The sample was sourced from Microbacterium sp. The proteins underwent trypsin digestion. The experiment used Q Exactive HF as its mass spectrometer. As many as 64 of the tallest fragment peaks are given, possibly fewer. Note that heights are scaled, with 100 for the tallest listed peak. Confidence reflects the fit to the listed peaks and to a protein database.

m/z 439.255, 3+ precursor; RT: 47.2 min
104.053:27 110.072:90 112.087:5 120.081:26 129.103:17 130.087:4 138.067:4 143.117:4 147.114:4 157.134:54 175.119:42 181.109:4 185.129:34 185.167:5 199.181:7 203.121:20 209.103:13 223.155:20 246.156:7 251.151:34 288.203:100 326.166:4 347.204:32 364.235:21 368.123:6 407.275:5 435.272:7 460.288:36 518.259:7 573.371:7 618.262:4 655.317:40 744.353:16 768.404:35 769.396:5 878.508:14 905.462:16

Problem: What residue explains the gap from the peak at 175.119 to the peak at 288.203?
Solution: Peak-to-peak difference 113.084; matches leucine or isoleucine (L/I), residue mass 113.084.

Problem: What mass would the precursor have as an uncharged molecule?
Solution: It is 1314.743 Da, since (m/z − 1.00728) × 3 gives that value.

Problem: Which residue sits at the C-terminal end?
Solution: That is arginine (R).

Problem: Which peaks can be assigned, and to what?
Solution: y2 288.203, immonium H 110.072, a2 157.134, y1 175.119, y5 655.317, y6 768.404, int(LH) 251.151, b2 185.129, int(LLH) 364.235, int(LH-28) 223.155, y7 905.462, int(ALLH) 435.272, y4 518.259, int(HDD) 368.123, immonium R-17 112.087

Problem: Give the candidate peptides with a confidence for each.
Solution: {"IALLHIHDDLR": "secure, 99%"}
Likely interfering peptide: MVAHTGFLITAR/3 at m/z 439.58, with y2 246.156, y3 347.204, y4 460.288, y5 573.371, b7 744.353, y8 878.508